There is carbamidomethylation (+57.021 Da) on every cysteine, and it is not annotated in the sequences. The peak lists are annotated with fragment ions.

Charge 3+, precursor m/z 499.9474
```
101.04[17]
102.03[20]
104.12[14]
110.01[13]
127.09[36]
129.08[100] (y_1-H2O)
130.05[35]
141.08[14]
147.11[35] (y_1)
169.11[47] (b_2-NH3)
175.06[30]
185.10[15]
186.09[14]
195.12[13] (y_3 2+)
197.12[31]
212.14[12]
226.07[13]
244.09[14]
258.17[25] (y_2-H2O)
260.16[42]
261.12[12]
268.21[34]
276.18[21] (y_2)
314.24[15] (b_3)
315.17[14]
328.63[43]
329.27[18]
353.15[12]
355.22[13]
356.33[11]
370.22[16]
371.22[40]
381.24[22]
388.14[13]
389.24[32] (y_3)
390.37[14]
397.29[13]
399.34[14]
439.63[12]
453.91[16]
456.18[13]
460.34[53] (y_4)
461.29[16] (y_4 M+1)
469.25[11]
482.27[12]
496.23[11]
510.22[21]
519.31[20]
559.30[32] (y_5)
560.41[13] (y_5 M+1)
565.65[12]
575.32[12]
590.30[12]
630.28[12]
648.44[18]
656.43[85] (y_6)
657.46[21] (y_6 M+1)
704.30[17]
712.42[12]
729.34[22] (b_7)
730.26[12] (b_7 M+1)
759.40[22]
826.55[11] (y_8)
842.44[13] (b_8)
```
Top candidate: ANQTKEGLPVALEK, probability 0.99
Modified residues: none; Explained intensity: 40%; Backbone bonds with an ion: 9 of 13; Protein match: RNA transcription, translation and transport factor protein (RTRAF, Q9CQE8); Protein positions: 172-185; Protein's organism: Mus musculus; Observed mass: 1496.820 Da; Order taken from the database: A1-Q3, T4-E6

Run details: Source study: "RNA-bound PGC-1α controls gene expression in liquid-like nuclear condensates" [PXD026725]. Sample from Mus musculus. The proteins underwent trypsin digestion. Expect fragment mass errors of up to 0.5 m/z.